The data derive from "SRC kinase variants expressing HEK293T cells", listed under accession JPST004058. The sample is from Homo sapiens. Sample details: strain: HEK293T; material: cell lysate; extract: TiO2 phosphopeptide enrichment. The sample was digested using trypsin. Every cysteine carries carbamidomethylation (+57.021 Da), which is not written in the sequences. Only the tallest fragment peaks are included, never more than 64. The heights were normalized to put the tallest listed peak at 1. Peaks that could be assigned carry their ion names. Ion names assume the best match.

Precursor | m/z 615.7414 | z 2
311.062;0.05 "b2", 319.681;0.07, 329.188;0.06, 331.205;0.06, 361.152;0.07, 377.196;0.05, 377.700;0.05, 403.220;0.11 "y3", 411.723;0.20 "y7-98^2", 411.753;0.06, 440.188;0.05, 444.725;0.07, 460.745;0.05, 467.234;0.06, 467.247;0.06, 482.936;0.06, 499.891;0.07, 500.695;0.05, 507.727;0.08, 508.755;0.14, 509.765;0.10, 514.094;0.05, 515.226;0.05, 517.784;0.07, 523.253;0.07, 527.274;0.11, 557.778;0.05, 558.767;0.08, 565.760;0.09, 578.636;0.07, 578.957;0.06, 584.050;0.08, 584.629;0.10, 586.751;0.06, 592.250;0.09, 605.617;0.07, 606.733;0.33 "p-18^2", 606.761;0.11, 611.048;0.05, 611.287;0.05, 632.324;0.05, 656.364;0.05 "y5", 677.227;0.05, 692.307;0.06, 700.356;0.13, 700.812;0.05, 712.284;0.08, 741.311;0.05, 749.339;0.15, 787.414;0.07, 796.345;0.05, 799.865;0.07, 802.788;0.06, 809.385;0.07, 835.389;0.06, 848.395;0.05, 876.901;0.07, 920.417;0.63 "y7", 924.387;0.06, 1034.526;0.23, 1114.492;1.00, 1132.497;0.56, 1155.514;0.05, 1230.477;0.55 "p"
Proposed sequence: ET(+79.97)PS(+79.97)PRPMR
Assignment confidence: fairly confident, 90%
Other possibilities: none close
PTMs: phosphorylation on T2 and phosphorylation on S4
Calculated mass: 1229.4665 Da
Precursor mass error: +1.4 ppm
Backbone bonds with an ion: 3 of 8
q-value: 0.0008
Organism: Homo sapiens
Precursor neutral mass: 1229.468 Da
Residues whose order the peaks leave open: E1-T2, P3-S4, P5-R6, P7-R9